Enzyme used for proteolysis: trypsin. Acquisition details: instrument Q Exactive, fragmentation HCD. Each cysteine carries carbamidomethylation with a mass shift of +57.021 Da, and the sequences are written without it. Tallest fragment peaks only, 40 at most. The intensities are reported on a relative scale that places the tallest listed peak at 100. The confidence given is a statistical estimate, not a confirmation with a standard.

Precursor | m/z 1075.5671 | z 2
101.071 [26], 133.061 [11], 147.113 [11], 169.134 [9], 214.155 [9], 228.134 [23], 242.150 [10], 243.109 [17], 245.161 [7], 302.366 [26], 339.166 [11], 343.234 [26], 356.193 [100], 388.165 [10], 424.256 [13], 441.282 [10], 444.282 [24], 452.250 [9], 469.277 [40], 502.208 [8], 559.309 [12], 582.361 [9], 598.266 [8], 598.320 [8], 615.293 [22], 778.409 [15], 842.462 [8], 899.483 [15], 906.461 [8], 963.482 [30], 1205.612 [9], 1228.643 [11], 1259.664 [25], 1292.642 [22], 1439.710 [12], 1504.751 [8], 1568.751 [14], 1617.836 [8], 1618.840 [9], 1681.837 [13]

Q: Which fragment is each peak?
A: 147.113 (y1), 343.234 (y3), 444.282 (y4), 559.309 (y5), 906.461 (y8), 963.482 (y9), 1205.612 (y11), 1292.642 (y12), 1439.710 (y13), 1568.751 (y14), 1681.837 (y15), 228.134 (b2), 356.193 (b3), 469.277 (b4), 582.361 (b5), 842.462 (y8-CH4SO), 899.483 (y9-CH4SO), 1228.643 (y12-CH4SO), 1504.751 (y14-CH4SO), 1617.836 (y15-CH4SO), 339.166 (b3-NH3), 452.250 (b4-NH3), 441.282 (a4), 214.155 (int QI-CO), 242.150 (int QI), 243.109 (int NQ), 101.071 (immonium Q), 1618.840 (y15-CH4SO isotope)

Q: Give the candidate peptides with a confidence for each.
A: LNQIIEFSELGSM(+15.99)IDTPVK
Probability: 90%